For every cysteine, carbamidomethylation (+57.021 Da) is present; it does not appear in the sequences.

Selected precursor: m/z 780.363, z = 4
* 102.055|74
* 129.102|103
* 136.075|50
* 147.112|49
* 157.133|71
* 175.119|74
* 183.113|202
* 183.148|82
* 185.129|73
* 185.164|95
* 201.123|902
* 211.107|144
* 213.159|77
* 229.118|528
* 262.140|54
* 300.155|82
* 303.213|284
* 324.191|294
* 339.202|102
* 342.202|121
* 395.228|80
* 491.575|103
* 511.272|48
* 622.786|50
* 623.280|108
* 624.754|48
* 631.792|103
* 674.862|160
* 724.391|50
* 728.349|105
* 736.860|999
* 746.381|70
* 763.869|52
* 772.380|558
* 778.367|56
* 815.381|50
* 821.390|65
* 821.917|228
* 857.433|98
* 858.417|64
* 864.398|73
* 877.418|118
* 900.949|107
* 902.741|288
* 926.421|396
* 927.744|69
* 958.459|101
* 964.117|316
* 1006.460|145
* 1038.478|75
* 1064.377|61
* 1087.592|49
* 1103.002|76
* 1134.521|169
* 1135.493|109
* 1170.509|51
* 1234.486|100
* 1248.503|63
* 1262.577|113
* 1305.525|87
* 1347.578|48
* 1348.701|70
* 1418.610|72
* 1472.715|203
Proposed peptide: EVLADEEKECDSAVAPIQQEMNDVDKR
Confidence: confident
Elemental formula: C127H208N36O51S2
Calculated mass: 3117.4231 Da
Explained intensity: 82%
Cleavages seen: 21 of 26
Precursor neutral mass: 3117.423 Da
Ion assignments:
102.06 → a1
157.13 → int. LA-CO
175.12 → y1
185.13 → int. LA
185.16 → int. VL-CO
201.12 → a2
211.11 → b2-H2O
213.16 → int. VL
229.12 → b2
300.16 → int. LAD
303.21 → y2
324.19 → b3-H2O
339.20 → int. PIQ
342.20 → b3
395.23 → b4-H2O
491.58 → y12^3+
622.79 → y10-H2O^2+
623.28 → y10-NH3^2+
631.79 → y10^2+
728.35 → y12-NH3^2+
736.86 → y12^2+
746.38 → y6
763.87 → y13-NH3^2+
772.38 → y13^2+
778.37 → y20^3+
821.39 → y21^3+
821.92 → y14^2+
857.43 → y15^2+
864.40 → y22^3+
877.42 → y7
900.95 → y16^2+
902.74 → y23^3+
926.42 → y24^3+
958.46 → y17^2+
964.12 → y25^3+
1006.46 → y8
1038.48 → y18^2+
1103.00 → y19^2+
1134.52 → y9
1262.58 → y10
1472.72 → y12

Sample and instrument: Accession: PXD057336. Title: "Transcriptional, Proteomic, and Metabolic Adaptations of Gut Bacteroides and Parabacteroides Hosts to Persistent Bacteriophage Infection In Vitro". The proteins had been digested by trypsin. Acquisition: HCD on Orbitrap Exploris 480.